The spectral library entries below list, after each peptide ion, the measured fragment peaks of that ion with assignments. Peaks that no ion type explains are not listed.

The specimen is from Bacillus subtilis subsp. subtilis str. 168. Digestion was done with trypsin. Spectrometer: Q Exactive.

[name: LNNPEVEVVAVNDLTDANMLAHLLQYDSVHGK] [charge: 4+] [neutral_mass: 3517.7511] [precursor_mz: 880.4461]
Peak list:
101.0713 166 <imm Q>
110.0717 372 <imm H>
129.1022 339 <y1-H2O>
136.0754 492 <imm Y>
143.1179 286 <int. VA-CO>
147.1130 157 <y1>
171.1126 312 <int. VA>
200.1389 146 <a2>
201.1232 276 <int. EV-CO>
204.1347 130 <y2>
211.1077 147 <b2-NH3>
212.1028 111 <int. NP>
215.1390 147 <int. LT>
227.1028 305 <int. PE>
228.1339 669 <b2>
229.1177 144 <int. EV>
230.0774 163 <int. ND>
242.1513 105 <int. LQ>
270.1815 302 <int. VVA>
285.1538 96 <int. AVN>
326.1698 195 <int. PEV>
329.1460 172 <int. VND>
341.1938 419 <y3>
342.1819 143 <b3>
527.2933 108 <y5>
554.2794 177 <int. PEVEV>
667.3314 151 <b6>
805.3867 155 <y7>
863.4344 116 <y15 2+>
895.4468 506 <b8>
1046.5066 104 <y9>
1048.5378 87 <b10-NH3>
1065.5410 84 <b10>
1121.0516 127 <y20 2+>
1159.6060 125 <y10>
1178.0731 291 <y21 2+>
1296.6552 360 <y11>
2012.9768 999 <y18>
2126.0452 374 <y19>
Match confidence: 99%

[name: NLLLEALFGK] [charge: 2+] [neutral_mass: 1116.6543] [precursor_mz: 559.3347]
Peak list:
120.0808 191 <imm F>
129.1023 107 <y1-H2O>
130.0865 25 <y1-NH3>
147.1130 68 <y1>
199.1811 135 <int. LL-CO>
200.1396 999 <a2>
204.1353 151 <y2>
227.1744 62 <int. LL>
228.1345 321 <b2>
233.1669 29 <int. LF-CO>
261.1607 29 <int. LF>
314.1722 85 <int. LEA>
324.1917 40 <b3-NH3>
341.2202 176 <b3>
351.2031 275 <y3>
427.2581 77 <int. LLEA>
464.2866 77 <y4>
535.3204 74 <y5>
664.3677 53 <y6>
777.4507 272 <y7>
890.5366 188 <y8>
Match confidence: 99%